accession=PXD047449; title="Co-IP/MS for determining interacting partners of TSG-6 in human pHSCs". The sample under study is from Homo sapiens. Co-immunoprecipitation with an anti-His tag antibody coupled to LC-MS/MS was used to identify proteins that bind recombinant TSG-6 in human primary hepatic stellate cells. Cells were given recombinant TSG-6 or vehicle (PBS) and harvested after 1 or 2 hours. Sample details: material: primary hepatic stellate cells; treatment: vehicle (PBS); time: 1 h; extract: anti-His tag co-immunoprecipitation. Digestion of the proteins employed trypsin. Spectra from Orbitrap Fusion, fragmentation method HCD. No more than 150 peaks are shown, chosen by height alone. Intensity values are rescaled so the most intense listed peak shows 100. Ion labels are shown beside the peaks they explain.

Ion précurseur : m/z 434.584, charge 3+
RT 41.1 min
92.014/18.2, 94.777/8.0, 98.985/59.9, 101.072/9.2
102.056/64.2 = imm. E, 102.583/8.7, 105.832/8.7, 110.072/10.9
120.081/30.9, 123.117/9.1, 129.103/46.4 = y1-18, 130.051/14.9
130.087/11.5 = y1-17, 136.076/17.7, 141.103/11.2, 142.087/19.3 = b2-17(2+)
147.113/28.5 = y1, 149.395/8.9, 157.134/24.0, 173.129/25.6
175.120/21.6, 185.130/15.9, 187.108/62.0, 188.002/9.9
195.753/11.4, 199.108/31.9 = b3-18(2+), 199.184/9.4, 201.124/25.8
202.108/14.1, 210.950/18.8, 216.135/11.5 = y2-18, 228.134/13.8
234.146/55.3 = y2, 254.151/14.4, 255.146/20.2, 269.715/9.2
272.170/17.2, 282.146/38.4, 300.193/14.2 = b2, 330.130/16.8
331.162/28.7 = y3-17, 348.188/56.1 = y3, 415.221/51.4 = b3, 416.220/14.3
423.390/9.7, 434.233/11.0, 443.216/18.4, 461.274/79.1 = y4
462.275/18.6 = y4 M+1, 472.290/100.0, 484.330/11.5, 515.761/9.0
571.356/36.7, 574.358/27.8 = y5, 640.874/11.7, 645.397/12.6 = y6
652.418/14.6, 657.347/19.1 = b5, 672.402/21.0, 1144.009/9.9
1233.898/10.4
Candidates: {"LK[+58.0055]DLEALLNSK": "favoured"}